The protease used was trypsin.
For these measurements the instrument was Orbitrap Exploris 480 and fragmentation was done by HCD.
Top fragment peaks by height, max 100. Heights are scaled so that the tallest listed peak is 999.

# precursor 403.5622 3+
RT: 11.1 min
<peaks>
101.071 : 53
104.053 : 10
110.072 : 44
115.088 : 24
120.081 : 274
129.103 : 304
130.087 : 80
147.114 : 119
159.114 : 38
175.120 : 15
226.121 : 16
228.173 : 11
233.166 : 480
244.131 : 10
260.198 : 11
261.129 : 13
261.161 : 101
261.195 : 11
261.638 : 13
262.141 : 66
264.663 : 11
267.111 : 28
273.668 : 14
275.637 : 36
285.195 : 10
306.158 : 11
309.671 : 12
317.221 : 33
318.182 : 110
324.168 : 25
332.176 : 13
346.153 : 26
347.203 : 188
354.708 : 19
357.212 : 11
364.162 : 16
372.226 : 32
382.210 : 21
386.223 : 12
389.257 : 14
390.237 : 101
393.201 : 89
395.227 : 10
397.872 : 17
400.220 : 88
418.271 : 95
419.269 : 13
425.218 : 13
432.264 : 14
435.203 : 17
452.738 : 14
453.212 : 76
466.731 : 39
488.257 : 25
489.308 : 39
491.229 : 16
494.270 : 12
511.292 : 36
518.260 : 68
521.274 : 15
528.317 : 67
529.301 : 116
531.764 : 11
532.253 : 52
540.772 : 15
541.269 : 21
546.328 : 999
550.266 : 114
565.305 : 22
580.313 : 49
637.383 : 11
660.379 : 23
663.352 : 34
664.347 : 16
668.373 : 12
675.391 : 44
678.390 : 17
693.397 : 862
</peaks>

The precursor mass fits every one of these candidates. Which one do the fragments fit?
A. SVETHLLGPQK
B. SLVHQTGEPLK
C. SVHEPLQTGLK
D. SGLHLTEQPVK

Option: C; peptide: SVHEPLQTGLK. Matched b and y ions: 2 for A, 3 for B, 13 for C and 1 for D.

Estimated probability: 99%
Peak assignments: 101.071 Q immonium, 110.072 H immonium, 129.103 y1-18, 130.087 y1-17, 147.114 y1, 159.114 y3^2, 260.198 y2, 264.663 y5-18^2, 273.668 y5^2, 275.637 b5^2, 306.158 b3-18, 317.221 y3, 324.168 b3, 332.176 b6^2, 346.153 int(HEP-18), 364.162 int(HEP), 400.220 int(LQTG), 418.271 y4, 425.218 a4, 435.203 b4-18, 453.212 b4, 466.731 b9-17^2, 528.317 y5-18, 529.301 y5-17, 532.253 b5-18, 546.328 y5, 550.266 b5, 663.352 b6
Looks chimeric with: IFGVKDK/2 at m/z 403.74, with 261.161 b2, 262.141 y2, 318.182 b3, 390.237 y3, 489.308 y4, 660.379 b6, 693.397 y6